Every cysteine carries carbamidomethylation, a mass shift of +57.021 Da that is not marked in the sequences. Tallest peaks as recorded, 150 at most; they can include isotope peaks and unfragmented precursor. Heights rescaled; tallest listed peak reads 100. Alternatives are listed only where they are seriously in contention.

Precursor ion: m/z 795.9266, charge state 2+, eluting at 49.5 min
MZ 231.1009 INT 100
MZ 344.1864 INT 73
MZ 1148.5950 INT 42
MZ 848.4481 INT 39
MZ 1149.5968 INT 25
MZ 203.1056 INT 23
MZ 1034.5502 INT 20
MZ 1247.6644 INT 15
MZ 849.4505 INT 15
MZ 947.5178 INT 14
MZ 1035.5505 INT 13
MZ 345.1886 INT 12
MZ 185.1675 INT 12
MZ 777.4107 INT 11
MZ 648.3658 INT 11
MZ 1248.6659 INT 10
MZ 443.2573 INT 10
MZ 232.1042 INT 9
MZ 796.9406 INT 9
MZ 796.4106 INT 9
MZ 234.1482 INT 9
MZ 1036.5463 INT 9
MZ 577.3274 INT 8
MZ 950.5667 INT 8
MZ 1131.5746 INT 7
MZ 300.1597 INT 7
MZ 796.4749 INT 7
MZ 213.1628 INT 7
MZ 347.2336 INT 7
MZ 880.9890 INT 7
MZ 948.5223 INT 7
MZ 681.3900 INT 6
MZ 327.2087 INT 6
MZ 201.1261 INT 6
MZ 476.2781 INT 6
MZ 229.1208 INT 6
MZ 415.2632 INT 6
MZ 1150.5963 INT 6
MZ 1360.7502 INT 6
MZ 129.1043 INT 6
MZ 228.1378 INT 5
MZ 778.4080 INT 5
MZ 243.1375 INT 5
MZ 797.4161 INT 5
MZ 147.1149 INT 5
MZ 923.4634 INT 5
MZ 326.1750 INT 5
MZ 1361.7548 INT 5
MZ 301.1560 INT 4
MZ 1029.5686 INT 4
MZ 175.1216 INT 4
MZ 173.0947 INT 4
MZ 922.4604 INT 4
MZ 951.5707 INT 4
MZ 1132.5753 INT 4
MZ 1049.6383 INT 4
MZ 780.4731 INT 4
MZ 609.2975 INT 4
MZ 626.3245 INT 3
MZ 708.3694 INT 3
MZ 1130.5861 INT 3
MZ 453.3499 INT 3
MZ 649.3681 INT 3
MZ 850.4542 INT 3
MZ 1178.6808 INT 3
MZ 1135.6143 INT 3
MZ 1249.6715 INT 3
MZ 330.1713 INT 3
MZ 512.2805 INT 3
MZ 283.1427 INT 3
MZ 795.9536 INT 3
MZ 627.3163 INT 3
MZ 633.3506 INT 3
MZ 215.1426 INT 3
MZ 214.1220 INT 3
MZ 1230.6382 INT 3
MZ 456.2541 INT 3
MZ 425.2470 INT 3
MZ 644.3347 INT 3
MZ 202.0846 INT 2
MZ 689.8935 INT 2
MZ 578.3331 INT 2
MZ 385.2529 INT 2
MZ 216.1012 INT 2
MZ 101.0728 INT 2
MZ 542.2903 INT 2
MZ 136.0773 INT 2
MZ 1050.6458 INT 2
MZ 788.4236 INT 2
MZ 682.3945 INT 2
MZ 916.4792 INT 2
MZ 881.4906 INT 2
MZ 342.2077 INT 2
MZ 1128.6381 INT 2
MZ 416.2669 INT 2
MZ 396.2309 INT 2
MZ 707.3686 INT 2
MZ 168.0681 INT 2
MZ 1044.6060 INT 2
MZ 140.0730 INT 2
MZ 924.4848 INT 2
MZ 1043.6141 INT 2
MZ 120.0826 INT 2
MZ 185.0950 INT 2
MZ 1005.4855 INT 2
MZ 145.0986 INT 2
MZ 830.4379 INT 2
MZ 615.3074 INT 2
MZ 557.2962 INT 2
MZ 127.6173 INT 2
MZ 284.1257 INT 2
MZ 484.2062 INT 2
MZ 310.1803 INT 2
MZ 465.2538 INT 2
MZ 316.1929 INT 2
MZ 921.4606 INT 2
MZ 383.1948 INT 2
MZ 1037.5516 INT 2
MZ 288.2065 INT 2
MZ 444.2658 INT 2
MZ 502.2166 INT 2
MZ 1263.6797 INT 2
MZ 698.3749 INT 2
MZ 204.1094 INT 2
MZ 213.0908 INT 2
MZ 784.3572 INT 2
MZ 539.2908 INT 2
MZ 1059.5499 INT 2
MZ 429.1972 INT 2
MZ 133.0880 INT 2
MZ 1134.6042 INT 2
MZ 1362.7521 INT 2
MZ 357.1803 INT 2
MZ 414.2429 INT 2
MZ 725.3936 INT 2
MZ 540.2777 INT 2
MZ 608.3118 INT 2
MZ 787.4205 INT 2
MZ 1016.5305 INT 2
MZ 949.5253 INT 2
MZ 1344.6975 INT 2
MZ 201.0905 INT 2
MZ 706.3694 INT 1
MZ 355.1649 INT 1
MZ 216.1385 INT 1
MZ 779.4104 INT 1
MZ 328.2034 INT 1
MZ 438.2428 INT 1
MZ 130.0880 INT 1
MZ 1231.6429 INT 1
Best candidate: unidentified
Observed mass: 1589.839 Da

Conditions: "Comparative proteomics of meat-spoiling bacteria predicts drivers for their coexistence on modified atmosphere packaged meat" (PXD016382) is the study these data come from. Sample conditions: material: bacterial cells; medium: meat simulation medium; time: exponential growth phase. Proteolysis was carried out with trypsin. Mass spectrometer Q Exactive HF-X, fragmentation HCD.